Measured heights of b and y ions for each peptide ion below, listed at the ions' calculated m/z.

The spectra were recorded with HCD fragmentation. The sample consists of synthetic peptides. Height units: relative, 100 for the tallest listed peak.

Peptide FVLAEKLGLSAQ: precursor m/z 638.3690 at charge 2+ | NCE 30
247.14|100.0 <b2>, 1029.59|65.0 <y10>, 147.08|61.0 <y1>, 916.51|47.0 <y9>
845.47|26.0 <y8>, 218.11|21.0 <y2>, 360.23|21.0 <b3>, 716.43|15.0 <y7>
305.15|10.0 <y3>, 588.34|7.0 <y6>, 431.27|6.0 <b4>, 475.25|4.0 <y5>
515.30|4.0 <y10 2+>, 560.31|4.0 <b5>, 801.49|4.0 <b7>, 858.51|4.0 <b8>
971.59|4.0 <b9>, 1129.66|4.0 <b11>, 418.23|3.0 <y4>, 1058.62|3.0 <b10>
1128.66|3.0 <y11>, 688.40|2.0 <b6>

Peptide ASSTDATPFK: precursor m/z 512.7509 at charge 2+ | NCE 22
866.43|100.0 <y8>, 159.08|53.0 <b2>, 678.35|47.0 <y6>, 779.39|41.0 <y7>
391.23|37.0 <y3>, 433.72|31.0 <y8 2+>, 492.28|21.0 <y4>, 563.32|20.0 <y5>
477.23|17.0 <y9 2+>, 953.46|14.0 <y9>, 634.27|7.0 <b7>, 147.11|6.0 <y1>
462.18|6.0 <b5>, 347.16|4.0 <b4>, 390.20|4.0 <y7 2+>, 533.22|4.0 <b6>
878.39|3.0 <b9>, 246.11|2.0 <b3>, 294.18|2.0 <y2>

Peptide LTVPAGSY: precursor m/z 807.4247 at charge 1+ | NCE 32
494.22|100.0 <y5>, 593.29|8.0 <y6>, 326.13|7.0 <y3>, 182.08|6.0 <y1>
397.17|6.0 <y4>, 269.11|4.0 <y2>, 215.14|2.0 <b2>, 626.35|1.0 <b7>

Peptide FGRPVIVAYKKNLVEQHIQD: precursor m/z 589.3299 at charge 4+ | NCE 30
670.40|100.0 <b6>, 557.32|78.5 <b5>, 660.71|52.3 <b17 3+>, 793.42|36.9 <y13 2+>
698.41|29.2 <b18 3+>, 262.10|24.6 <y2>, 769.35|24.6 <y6>, 842.95|23.1 <y14 2+>
134.04|21.5 <y1>, 335.71|20.0 <b6 2+>, 757.90|20.0 <y12 2+>, 385.24|16.9 <b7 2+>
769.47|15.4 <b7>, 279.16|10.8 <b5 2+>, 512.25|10.8 <y4>, 562.31|9.2 <y14 3+>
736.41|9.2 <y19 3+>, 743.95|9.2 <b13 2+>, 840.51|9.2 <b8>, 868.42|9.2 <y7>
420.76|7.7 <b8 2+>, 529.32|7.7 <b14 3+>, 640.30|7.7 <y5>, 676.37|7.7 <y11 2+>
361.20|6.2 <b3>, 375.19|6.2 <y3>, 741.09|6.2 <b19 3+>, 922.03|6.2 <b16 2+>
630.38|4.6 <b11 2+>, 687.41|4.6 <b12 2+>, 496.30|3.1 <b13 3+>, 612.32|3.1 <y10 2+>
899.50|3.1 <y15 2+>, 990.56|3.1 <b17 2+>, 1003.57|3.1 <b9>, 1095.54|3.1 <y9>
1223.64|3.1 <y10>, 505.60|1.5 <y12 3+>, 600.00|1.5 <y15 3+>, 615.02|1.5 <b16 3+>
981.50|1.5 <y8>

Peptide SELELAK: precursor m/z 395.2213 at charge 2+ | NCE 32
573.36|100.0 <y5>, 147.11|87.0 <y1>, 218.15|75.0 <y2>, 217.08|74.0 <b2>
331.23|57.0 <y3>, 460.28|34.0 <y4>, 702.40|12.0 <y6>, 330.17|7.0 <b3>
459.21|6.0 <b4>

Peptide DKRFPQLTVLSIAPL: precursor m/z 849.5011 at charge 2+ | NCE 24
735.43|100.0 <b13 2+>, 229.15|85.0 <y2>, 1469.85|46.0 <b13>, 699.91|24.0 <b12 2+>
300.19|20.0 <y3>, 643.37|18.0 <b11 2+>, 1398.81|14.0 <b12>, 599.85|7.0 <b10 2+>
783.95|5.0 <b14 2+>, 791.99|5.0 <y14 2+>, 1198.69|5.0 <b10>, 543.31|4.0 <b9 2+>
1085.61|4.0 <b9>, 885.49|3.0 <b7>, 500.31|2.0 <y5>, 547.30|2.0 <b4>
613.39|2.0 <y6>, 772.41|2.0 <b6>, 986.54|2.0 <b8>, 1285.73|2.0 <b11>
400.23|1.0 <b3>

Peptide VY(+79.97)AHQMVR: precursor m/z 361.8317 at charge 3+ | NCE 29
335.68|100.0 <y5 2+>, 533.29|97.0 <y4>, 492.71|90.0 <y7 2+>, 405.23|59.0 <y3>
175.12|46.0 <y1>, 274.19|26.0 <y2>, 371.19|26.0 <y6 2+>, 670.35|22.0 <y5>
343.11|13.0 <b2>, 551.20|13.0 <b4>, 414.14|10.0 <b3>, 276.10|7.0 <b4 2+>
340.13|4.0 <b5 2+>, 741.38|4.0 <y6>, 810.30|4.0 <b6>

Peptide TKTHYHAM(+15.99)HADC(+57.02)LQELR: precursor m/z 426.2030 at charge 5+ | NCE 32
417.25|100.0 <y3>, 288.20|88.0 <y2>, 175.12|63.0 <y1>, 655.29|55.4 <b11 2+>
437.20|54.3 <b11 3+>, 545.30|31.5 <y4>, 230.15|21.7 <b2>, 562.26|16.3 <b9 2+>
735.31|16.3 <b12 2+>, 490.54|10.9 <b12 3+>, 468.26|9.8 <b4>, 375.17|8.7 <b9 3+>
597.78|8.7 <b10 2+>, 384.69|6.5 <b6 2+>, 420.21|5.4 <b7 2+>, 631.32|5.4 <b5>
331.20|3.3 <b3>, 839.42|3.3 <b7>, 398.85|2.2 <b10 3+>, 493.73|2.2 <b8 2+>
633.29|2.2 <y15 3+>, 986.45|2.2 <b8>, 453.88|1.1 <y11 3+>, 768.38|1.1 <b6>

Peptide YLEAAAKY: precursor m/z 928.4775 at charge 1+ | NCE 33
747.40|100.0 <b7>, 277.15|69.8 <b2>, 310.18|66.7 <y2>, 406.20|64.6 <b3>
477.23|61.5 <b4>, 548.27|45.8 <b5>, 381.21|41.7 <y3>, 523.29|33.3 <y5>
452.25|30.2 <y4>, 765.41|20.8 <y7>, 619.31|18.8 <b6>, 652.33|16.7 <y6>

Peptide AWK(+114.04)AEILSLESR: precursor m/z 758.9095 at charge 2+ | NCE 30
1017.56|100.0 <y9>, 946.52|44.0 <y8>, 500.26|42.0 <b3>, 630.35|33.0 <y10 2+>
704.39|29.0 <y6>, 591.31|25.0 <y5>, 817.48|25.0 <y7>, 1259.70|24.0 <y10>
258.12|13.0 <b2>, 262.15|11.0 <y2>, 571.30|10.0 <b4>, 723.39|10.0 <y11 2+>
391.19|7.0 <y3>, 813.43|7.0 <b6>, 700.34|6.0 <b5>, 926.51|6.0 <b7>
175.12|5.0 <y1>, 504.28|5.0 <y4>, 1013.54|2.0 <b8>